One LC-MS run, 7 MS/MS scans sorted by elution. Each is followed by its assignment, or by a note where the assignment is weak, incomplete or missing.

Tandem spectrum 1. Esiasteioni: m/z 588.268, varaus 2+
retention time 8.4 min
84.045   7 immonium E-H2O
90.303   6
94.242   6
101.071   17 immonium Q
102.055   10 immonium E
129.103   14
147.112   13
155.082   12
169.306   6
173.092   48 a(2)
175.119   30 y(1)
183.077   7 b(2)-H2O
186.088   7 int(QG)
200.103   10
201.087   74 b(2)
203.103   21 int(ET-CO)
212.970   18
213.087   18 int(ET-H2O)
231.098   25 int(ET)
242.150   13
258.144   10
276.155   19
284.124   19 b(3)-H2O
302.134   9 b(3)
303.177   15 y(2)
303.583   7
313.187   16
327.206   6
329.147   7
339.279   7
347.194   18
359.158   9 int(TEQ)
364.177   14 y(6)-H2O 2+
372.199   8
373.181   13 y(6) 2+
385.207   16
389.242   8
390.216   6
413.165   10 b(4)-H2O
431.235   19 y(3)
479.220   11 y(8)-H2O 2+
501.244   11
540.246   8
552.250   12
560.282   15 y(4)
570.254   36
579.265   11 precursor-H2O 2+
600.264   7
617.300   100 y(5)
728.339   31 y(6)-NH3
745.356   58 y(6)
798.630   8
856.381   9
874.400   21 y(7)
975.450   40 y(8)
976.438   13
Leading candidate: AETEQGEQQR
Match probability: 99%

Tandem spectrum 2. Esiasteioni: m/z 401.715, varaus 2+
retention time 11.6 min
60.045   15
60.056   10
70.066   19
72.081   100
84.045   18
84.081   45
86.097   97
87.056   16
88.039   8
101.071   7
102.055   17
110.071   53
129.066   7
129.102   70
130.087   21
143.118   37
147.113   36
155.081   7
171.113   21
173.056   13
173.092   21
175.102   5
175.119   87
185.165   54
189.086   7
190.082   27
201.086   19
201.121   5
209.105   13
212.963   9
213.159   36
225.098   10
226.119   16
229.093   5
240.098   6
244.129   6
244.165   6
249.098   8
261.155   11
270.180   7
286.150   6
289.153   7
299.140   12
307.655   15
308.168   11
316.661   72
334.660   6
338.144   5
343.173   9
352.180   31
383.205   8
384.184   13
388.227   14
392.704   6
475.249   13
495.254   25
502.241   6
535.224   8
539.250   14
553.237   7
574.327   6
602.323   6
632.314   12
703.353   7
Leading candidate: unidentified

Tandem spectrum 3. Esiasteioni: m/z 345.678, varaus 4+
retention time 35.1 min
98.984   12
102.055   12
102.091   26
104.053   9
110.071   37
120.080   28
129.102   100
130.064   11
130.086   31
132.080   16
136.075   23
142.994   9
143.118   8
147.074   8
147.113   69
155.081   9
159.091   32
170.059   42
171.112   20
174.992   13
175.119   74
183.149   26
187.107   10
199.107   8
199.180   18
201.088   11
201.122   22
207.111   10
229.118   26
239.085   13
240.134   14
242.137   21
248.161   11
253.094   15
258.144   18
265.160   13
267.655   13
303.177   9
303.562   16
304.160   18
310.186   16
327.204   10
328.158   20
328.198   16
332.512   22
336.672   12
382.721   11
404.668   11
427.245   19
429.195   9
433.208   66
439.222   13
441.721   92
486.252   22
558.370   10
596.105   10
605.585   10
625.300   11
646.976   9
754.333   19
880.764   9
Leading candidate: not identified

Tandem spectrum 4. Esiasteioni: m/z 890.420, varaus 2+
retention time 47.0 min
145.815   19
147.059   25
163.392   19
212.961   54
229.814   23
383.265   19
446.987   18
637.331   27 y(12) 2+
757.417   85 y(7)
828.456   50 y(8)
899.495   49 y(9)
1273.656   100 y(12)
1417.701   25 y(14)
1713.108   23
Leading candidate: TSC[Propionamide]GSPNYAAPEVISGR
Match probability: 90%

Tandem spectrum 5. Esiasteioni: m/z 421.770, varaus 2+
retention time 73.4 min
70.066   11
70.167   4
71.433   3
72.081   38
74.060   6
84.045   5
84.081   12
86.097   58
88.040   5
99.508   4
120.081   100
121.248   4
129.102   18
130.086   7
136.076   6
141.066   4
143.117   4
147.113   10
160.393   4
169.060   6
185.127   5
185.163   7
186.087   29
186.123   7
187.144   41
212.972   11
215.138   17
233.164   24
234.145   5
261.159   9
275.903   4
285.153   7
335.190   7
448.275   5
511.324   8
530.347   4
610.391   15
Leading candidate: no confident match

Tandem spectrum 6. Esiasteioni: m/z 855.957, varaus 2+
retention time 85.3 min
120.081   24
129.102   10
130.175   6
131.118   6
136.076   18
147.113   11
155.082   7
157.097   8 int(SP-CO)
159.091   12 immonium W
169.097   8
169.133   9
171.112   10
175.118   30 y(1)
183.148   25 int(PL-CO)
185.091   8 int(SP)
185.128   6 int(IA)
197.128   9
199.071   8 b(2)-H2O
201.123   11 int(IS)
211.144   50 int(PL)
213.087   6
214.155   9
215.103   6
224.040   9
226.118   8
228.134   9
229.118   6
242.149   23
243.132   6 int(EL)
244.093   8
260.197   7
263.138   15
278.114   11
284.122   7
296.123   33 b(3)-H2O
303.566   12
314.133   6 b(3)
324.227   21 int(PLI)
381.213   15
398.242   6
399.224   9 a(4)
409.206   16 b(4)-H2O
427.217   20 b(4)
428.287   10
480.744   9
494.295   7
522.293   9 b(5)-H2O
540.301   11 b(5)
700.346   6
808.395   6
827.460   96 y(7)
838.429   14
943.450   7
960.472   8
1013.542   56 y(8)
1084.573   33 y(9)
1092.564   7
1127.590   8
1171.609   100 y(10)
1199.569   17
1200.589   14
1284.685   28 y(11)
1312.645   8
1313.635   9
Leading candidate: ESPLISAWPEELIAR
Match probability: 99%

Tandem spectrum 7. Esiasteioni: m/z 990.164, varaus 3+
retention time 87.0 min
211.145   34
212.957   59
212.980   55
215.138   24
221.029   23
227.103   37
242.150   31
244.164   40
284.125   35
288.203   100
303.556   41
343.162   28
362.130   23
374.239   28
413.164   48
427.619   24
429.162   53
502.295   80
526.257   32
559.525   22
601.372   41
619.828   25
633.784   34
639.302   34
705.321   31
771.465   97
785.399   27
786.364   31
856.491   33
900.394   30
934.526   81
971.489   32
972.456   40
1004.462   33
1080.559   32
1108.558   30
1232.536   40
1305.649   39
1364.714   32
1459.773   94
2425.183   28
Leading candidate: not identified

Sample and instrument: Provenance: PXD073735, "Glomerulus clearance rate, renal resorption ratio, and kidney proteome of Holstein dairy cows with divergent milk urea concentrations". Organism(s): Bos taurus. Conditions of this sample: strain: German Holstein; material: kidney cortex and medulla; medium: total mixed ration, 15% crude protein. Digested with trypsin. Instrument used: Q Exactive HF.